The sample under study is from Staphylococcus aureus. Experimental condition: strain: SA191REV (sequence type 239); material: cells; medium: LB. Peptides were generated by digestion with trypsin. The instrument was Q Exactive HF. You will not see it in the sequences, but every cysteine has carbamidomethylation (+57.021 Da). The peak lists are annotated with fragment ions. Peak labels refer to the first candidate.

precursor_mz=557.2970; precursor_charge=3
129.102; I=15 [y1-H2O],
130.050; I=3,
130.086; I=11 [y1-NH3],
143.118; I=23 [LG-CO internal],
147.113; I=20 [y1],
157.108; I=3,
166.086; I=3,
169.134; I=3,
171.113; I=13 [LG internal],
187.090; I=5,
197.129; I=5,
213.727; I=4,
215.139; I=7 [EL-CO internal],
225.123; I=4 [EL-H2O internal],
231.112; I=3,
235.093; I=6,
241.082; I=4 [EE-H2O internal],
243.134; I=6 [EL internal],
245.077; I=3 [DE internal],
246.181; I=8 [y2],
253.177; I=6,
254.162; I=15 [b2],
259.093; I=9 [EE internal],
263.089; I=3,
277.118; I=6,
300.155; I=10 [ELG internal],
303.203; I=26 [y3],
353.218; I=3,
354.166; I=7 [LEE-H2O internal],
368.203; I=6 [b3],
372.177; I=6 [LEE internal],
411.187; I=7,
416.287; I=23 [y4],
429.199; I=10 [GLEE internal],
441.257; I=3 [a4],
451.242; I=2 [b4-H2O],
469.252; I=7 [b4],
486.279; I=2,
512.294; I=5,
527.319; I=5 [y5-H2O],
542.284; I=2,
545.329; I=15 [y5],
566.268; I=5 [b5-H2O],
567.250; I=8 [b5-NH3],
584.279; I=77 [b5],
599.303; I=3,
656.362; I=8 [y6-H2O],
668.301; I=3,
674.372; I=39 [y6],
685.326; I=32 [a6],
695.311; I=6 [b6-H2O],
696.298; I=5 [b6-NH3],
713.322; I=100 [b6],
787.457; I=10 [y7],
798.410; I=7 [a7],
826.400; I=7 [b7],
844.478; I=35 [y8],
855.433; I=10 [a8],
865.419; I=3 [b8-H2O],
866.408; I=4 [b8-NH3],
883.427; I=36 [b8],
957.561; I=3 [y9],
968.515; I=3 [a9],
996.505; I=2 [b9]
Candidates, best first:
1. RPNTDELGLEELGVK [0.99]
Molecular formula: C71H120N20O26; Error: +0.5 ppm; Explained intensity: 89%; Cleavages seen: 13 of 14; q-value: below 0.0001; Neutral mass: 1668.869 Da; Order not fixed by the main ion series: R1-P2